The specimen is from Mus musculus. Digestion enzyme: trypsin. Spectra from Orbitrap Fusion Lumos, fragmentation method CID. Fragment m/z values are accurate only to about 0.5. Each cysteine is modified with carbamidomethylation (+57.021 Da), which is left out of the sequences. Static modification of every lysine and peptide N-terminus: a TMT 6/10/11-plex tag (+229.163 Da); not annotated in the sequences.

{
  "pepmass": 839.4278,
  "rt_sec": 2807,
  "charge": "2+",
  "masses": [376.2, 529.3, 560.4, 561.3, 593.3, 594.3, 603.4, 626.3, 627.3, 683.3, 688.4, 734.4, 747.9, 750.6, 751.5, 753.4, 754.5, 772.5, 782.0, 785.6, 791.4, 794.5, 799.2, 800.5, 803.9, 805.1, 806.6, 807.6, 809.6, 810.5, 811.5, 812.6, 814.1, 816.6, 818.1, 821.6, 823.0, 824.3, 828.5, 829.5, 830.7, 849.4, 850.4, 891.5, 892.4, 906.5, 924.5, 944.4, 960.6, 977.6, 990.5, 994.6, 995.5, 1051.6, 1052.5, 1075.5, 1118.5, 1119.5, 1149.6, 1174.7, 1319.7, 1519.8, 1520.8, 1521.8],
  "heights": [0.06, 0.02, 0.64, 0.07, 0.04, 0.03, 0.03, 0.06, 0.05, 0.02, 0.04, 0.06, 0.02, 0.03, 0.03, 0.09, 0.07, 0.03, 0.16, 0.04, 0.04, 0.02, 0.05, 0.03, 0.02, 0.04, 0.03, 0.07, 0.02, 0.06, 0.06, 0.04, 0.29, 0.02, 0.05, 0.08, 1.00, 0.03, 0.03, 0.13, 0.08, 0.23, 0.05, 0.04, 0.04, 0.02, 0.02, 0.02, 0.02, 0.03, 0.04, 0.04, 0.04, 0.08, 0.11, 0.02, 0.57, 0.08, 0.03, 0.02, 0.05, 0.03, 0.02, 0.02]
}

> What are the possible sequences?
SSAQMDGPDPSK, probability 0.99

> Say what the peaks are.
[(560.4, "y3 +PSK"), (772.5, "y5 +PD"), (829.5, "y6 +G"), (944.4, "y7 +D"), (1075.5, "y8 +M"), (603.4, "b4"), (734.4, "b5 +M"), (849.4, "b6 +D"), (906.5, "b7 +G"), (1118.5, "b9 +PD"), (561.3, "y3+i"), (830.7, "y6+i"), (850.4, "b6+i"), (1119.5, "b9+i")]

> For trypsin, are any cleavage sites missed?
None were missed.